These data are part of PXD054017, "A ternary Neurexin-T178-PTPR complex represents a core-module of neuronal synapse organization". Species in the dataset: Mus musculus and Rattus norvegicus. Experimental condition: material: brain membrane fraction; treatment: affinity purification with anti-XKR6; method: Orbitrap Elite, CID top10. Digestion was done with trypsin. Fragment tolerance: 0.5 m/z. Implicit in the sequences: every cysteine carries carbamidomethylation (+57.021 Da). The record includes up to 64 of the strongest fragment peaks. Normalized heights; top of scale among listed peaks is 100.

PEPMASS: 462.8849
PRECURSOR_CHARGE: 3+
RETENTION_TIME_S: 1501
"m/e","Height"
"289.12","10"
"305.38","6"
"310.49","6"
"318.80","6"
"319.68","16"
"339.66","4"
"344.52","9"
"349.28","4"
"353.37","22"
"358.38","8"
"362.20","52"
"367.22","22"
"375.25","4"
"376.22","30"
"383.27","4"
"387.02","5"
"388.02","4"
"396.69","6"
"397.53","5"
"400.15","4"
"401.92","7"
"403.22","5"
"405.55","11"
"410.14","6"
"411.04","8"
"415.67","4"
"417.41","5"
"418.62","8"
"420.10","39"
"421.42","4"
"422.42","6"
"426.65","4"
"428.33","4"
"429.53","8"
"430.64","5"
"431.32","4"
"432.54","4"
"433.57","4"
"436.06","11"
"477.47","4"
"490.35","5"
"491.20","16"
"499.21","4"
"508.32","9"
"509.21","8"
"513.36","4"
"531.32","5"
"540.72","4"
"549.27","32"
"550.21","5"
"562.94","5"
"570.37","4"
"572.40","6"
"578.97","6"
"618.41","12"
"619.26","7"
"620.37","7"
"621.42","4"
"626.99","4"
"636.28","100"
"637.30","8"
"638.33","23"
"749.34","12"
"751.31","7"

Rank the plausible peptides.
  M[Oxidation]NM[Oxidation]VQDSAFLAK - 0.90

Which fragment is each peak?
636.28 (b(5) or y(6)); 420.10 (b(7)^2+); 549.27 (y(5)); 376.22 (y(7)^2+ or b(6)^2+); 367.22 (b(6)-H2O^2+ or y(7)-H2O^2+); 491.20 (b(4)-NH3); 508.32 (b(4)); 550.21 (y(5) M+1)

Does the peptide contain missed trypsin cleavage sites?
The peptide contains none.

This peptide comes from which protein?
RING-type E3 ubiquitin transferase (Birc3, A2CGA5, Mus musculus), residues 1 to 12 (shared; other genes: 1).

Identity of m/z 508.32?
That's b(4) at m/z 508.32, in other words the first 4 residues (MNMV), charge 1+.